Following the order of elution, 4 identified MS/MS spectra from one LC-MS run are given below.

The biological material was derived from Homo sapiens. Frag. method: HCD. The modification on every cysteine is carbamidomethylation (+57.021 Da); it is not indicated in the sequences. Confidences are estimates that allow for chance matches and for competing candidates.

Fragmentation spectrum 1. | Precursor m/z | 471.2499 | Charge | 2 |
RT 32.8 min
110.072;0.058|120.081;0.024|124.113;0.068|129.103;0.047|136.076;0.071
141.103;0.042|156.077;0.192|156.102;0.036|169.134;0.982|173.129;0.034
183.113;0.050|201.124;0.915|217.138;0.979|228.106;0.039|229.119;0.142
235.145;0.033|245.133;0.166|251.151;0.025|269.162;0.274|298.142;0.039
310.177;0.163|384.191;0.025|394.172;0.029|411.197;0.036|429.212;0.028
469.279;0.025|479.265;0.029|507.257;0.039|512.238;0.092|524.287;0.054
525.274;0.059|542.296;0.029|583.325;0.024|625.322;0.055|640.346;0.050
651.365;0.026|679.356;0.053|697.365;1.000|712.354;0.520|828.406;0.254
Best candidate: IMGGNSILH (confidence 0.99)
Elemental formula: C40H68N12O12S | From protein: Syntaxin-binding protein 6 (STXBP6, Q8NFX7)
Peaks accounted for:
110.072;0.058 [Imm-H]|120.081;0.024 [none]|124.113;0.068 [none]|129.103;0.047 [none]|136.076;0.071 [none]
141.103;0.042 [none]|156.077;0.192 [y1]|156.102;0.036 [none]|169.134;0.982 [none]|173.129;0.034 [int SI-CO]
183.113;0.050 [int SI-H2O]|201.124;0.915 [int SI]|217.138;0.979 [a2]|228.106;0.039 [none]|229.119;0.142 [none]
235.145;0.033 [y4++]|245.133;0.166 [b2]|251.151;0.025 [y2-H2O]|269.162;0.274 [y2]|298.142;0.039 [none]
310.177;0.163 [none]|384.191;0.025 [none]|394.172;0.029 [none]|411.197;0.036 [none]|429.212;0.028 [none]
469.279;0.025 [y4]|479.265;0.029 [none]|507.257;0.039 [none]|512.238;0.092 [none]|524.287;0.054 [none]
525.274;0.059 [none]|542.296;0.029 [none]|583.325;0.024 [y5]|625.322;0.055 [none]|640.346;0.050 [y6]
651.365;0.026 [none]|679.356;0.053 [y7-H2O]|697.365;1.000 [y7]|712.354;0.520 [none]|828.406;0.254 [y8]

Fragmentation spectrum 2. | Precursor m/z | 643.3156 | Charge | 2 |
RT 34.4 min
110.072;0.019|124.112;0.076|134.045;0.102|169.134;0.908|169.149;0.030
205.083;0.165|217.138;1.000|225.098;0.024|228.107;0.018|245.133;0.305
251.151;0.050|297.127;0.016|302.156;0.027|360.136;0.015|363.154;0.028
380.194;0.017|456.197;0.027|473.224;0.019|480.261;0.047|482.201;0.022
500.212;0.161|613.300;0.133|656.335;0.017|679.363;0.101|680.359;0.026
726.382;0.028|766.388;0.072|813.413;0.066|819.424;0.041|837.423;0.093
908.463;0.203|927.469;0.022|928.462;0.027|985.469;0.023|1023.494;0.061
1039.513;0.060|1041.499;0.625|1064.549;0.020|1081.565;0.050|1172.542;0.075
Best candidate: IMGGNSILHSAAD (confidence 0.99)
Elemental formula: C53H88N16O19S | From protein: Syntaxin-binding protein 6 (STXBP6, Q8NFX7)
Peaks accounted for:
110.072;0.019 [Imm-H]|124.112;0.076 [none]|134.045;0.102 [y1]|169.134;0.908 [none]|169.149;0.030 [none]
205.083;0.165 [y2]|217.138;1.000 [a2]|225.098;0.024 [int HS]|228.107;0.018 [none]|245.133;0.305 [b2]
251.151;0.050 [int LH]|297.127;0.016 [none]|302.156;0.027 [b3]|360.136;0.015 [int MGGN]|363.154;0.028 [y4]
380.194;0.017 [none]|456.197;0.027 [b5-NH3]|473.224;0.019 [b5]|480.261;0.047 [none]|482.201;0.022 [y5-H2O]
500.212;0.161 [y5]|613.300;0.133 [y6]|656.335;0.017 [none]|679.363;0.101 [none]|680.359;0.026 [none]
726.382;0.028 [y7]|766.388;0.072 [none]|813.413;0.066 [y8]|819.424;0.041 [none]|837.423;0.093 [none]
908.463;0.203 [none]|927.469;0.022 [y9]|928.462;0.027 [none]|985.469;0.023 [none]|1023.494;0.061 [y11-H2O]
1039.513;0.060 [none]|1041.499;0.625 [y11]|1064.549;0.020 [none]|1081.565;0.050 [b11]|1172.542;0.075 [y12]

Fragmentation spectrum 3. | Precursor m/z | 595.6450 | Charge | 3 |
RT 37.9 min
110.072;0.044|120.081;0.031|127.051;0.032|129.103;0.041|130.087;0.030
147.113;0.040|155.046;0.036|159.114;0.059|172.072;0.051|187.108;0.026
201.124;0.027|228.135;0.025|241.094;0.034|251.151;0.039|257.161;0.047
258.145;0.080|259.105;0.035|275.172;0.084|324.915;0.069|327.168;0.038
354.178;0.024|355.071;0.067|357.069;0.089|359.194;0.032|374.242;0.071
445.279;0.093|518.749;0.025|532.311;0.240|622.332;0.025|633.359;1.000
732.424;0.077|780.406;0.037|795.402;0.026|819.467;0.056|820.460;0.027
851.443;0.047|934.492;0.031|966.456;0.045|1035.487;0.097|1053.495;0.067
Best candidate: GNSILHSAADSVTSAVQK (confidence 0.99)
Elemental formula: C74H125N23O28 | From protein: Syntaxin-binding protein 6 (STXBP6, Q8NFX7)
Peaks accounted for:
110.072;0.044 [Imm-H]|120.081;0.031 [none]|127.051;0.032 [none]|129.103;0.041 [y1-H2O]|130.087;0.030 [y1-NH3]
147.113;0.040 [y1]|155.046;0.036 [b2-NH3]|159.114;0.059 [int SV-CO]|172.072;0.051 [b2]|187.108;0.026 [int SV]
201.124;0.027 [int SI]|228.135;0.025 [int VQ]|241.094;0.034 [b3-H2O]|251.151;0.039 [int LH]|257.161;0.047 [y2-H2O]
258.145;0.080 [y2-NH3]|259.105;0.035 [b3]|275.172;0.084 [y2]|324.915;0.069 [none]|327.168;0.038 [none]
354.178;0.024 [b4-H2O]|355.071;0.067 [none]|357.069;0.089 [none]|359.194;0.032 [int VTSA]|374.242;0.071 [y3]
445.279;0.093 [y4]|518.749;0.025 [none]|532.311;0.240 [y5]|622.332;0.025 [b6]|633.359;1.000 [y6]
732.424;0.077 [y7]|780.406;0.037 [b8]|795.402;0.026 [none]|819.467;0.056 [y8]|820.460;0.027 [none]
851.443;0.047 [b9]|934.492;0.031 [y9]|966.456;0.045 [b10]|1035.487;0.097 [b11-H2O]|1053.495;0.067 [b11]

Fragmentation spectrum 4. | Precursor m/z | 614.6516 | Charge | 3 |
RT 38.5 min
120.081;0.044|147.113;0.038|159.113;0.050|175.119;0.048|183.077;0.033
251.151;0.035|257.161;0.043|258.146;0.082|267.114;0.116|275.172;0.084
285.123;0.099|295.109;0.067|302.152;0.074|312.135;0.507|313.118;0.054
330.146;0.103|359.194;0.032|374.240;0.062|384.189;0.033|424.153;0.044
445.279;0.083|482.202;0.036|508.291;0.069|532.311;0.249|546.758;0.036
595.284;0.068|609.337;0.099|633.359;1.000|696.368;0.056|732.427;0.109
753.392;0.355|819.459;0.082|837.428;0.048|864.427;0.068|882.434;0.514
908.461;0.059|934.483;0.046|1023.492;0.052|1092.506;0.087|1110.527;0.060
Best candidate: GGNSILHSAADSVTSAVQK (confidence 0.99)
Elemental formula: C76H128N24O29 | From protein: Syntaxin-binding protein 6 (STXBP6, Q8NFX7)
Peaks accounted for:
120.081;0.044 [none]|147.113;0.038 [y1]|159.113;0.050 [none]|175.119;0.048 [none]|183.077;0.033 [none]
251.151;0.035 [int LH]|257.161;0.043 [y2-H2O]|258.146;0.082 [y2-NH3]|267.114;0.116 [none]|275.172;0.084 [y2]
285.123;0.099 [none]|295.109;0.067 [none]|302.152;0.074 [none]|312.135;0.507 [none]|313.118;0.054 [none]
330.146;0.103 [none]|359.194;0.032 [int VTSA]|374.240;0.062 [y3]|384.189;0.033 [none]|424.153;0.044 [none]
445.279;0.083 [y4]|482.202;0.036 [none]|508.291;0.069 [none]|532.311;0.249 [y5]|546.758;0.036 [b12-H2O++]
595.284;0.068 [none]|609.337;0.099 [none]|633.359;1.000 [y6]|696.368;0.056 [none]|732.427;0.109 [y7]
753.392;0.355 [none]|819.459;0.082 [y8]|837.428;0.048 [b9]|864.427;0.068 [none]|882.434;0.514 [none]
908.461;0.059 [b10]|934.483;0.046 [y9]|1023.492;0.052 [b11]|1092.506;0.087 [b12-H2O]|1110.527;0.060 [b12]